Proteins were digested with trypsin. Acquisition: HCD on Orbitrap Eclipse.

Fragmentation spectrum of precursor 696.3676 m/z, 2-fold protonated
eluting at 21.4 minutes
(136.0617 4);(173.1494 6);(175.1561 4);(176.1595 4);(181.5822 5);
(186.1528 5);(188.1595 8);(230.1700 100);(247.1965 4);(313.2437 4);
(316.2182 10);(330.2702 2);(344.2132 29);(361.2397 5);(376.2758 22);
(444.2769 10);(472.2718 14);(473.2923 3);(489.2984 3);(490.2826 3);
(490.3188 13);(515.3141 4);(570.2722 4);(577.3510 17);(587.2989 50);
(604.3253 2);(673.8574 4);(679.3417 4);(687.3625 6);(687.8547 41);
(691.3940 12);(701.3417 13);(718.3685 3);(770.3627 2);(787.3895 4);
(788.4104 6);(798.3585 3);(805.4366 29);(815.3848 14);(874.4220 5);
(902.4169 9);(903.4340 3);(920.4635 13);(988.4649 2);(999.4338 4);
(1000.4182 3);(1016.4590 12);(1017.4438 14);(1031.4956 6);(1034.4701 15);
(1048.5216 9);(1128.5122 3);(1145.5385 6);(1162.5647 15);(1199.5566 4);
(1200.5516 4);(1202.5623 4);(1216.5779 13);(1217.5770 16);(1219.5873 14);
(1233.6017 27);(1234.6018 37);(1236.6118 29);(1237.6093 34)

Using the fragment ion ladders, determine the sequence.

Precursor: m/z 696.3676; charge: 2+; neutral mass: 1390.721 Da.

For the y series, read from the C-terminus and start from water plus a proton (19.018):
y1 376.2758: +357.2580 = K(+229.16)
y2 490.3188: +114.0430 = N
y3 577.3510: +87.0322 = S
y4 691.3940: +114.0430 = N
y5 805.4366: +114.0426 = N
y6 920.4635: +115.0269 = D
y7 1048.5216: +128.0581 = Q
Spacing between the final y ion and MH+: 343.21 = N with the terminal +229.16

Starting from a proton (1.007), the b series reads from the N-terminus:
b1 344.2132: +343.2059 = N with the terminal +229.16
b2 472.2718: +128.0586 = Q
b3 587.2989: +115.0271 = D
b4 701.3417: +114.0428 = N
b5 815.3848: +114.0431 = N
b6 902.4169: +87.0321 = S
b7 1016.4590: +114.0421 = N
From the last b ion up to MH+ less water: 357.26 = K(+229.16)

This spectrum was matched to [TMT6plex]-NQDNNSNK[TMT6plex], which has a computed mass of 1390.721 Da.

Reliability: very high, 99%
Ion assignments: 230.17 whole tag | 316.22 a1 | 344.21 b1 | 376.28 y1 | 444.28 a2 | 472.27 b2 | 473.29 y2-NH3 | 490.32 y2 | 570.27 b3-NH3 | 577.35 y3 | 587.30 b3 | 687.36 prec-H2O++ | 687.85 prec-NH3++ | 691.39 y4 | 701.34 b4 | 787.39 a5 | 788.41 y5-NH3 | 798.36 b5-NH3 | 805.44 y5 | 815.38 b5 | 874.42 a6 | 902.42 b6 | 903.43 y6-NH3 | 920.46 y6 | 988.46 a7 | 999.43 b7-NH3 | 1016.46 b7 | 1031.50 y7-NH3 | 1048.52 y7